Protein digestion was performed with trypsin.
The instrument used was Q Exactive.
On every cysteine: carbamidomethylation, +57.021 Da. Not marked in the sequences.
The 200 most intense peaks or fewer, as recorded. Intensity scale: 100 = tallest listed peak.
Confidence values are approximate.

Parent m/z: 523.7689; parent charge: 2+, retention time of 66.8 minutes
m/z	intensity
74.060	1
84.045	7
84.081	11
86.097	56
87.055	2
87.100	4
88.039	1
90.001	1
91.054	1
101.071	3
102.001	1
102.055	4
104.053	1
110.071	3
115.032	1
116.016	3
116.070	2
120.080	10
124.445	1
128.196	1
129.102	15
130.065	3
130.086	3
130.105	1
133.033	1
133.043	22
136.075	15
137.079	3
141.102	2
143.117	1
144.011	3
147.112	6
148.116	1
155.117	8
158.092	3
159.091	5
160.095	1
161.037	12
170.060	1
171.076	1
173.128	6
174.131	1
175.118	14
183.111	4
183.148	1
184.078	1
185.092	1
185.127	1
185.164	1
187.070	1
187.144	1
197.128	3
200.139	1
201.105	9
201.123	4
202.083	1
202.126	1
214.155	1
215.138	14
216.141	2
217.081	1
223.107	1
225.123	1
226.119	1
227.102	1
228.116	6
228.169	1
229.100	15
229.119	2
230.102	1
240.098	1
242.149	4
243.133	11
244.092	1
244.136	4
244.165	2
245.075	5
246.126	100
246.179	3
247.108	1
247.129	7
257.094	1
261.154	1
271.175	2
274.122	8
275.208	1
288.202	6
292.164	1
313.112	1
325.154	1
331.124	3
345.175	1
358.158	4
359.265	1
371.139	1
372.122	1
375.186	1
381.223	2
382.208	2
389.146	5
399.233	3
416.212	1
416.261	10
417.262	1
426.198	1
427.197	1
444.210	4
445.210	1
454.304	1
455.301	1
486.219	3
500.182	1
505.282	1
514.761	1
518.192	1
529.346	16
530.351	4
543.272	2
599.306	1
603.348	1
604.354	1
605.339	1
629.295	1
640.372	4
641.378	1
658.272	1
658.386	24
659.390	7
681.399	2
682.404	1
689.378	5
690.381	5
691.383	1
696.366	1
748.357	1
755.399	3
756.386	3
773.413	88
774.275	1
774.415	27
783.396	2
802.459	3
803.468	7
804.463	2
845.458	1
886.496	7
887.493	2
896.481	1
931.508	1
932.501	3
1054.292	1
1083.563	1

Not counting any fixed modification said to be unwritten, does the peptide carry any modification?
Nope.

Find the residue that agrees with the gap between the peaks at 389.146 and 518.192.
The two peaks differ by 129.046; this matches glutamate (E), residue mass 129.043.

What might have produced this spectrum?
CIDEIQLR [confident]

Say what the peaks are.
a2: 246.126
y6: 773.413
Imm-L/I: 86.097
y6 iso1: 774.415
y5: 658.386
a1: 133.043
y4: 529.346
int. EI-28: 215.138
y1: 175.118
int. EI: 243.133
y3: 416.261
b2: 274.122
a2 iso1: 247.129
y7: 886.496
y5 iso1: 659.390
Imm-E-18: 84.045
y2: 288.202
int. DE: 245.075
b3: 389.146
y4 iso1: 530.351
int. EI iso1: 244.136
Imm-L/I iso1: 87.100
int. IDE: 358.158
y5-18: 640.372
int. IQ: 242.149
int. ID-28: 201.123
Imm-E: 102.055
y6-17: 756.386
y1-17: 158.092
Imm-Q: 101.071
y6-18: 755.399
y3-17: 399.233
int. DEIQ: 486.219
y2-17: 271.175
int. EI-28 iso1: 216.141
y7 iso1: 887.493
int. ID: 229.119
y5-18 iso1: 641.378
int. DE-28: 217.081
Imm-D: 88.039
p-18^2: 514.761
int. EI-18: 225.123
int. IQ-28: 214.155
b4: 518.192
y3 iso1: 417.262
b3-18: 371.139
int. ID-28 iso1: 202.126
b4-18: 500.182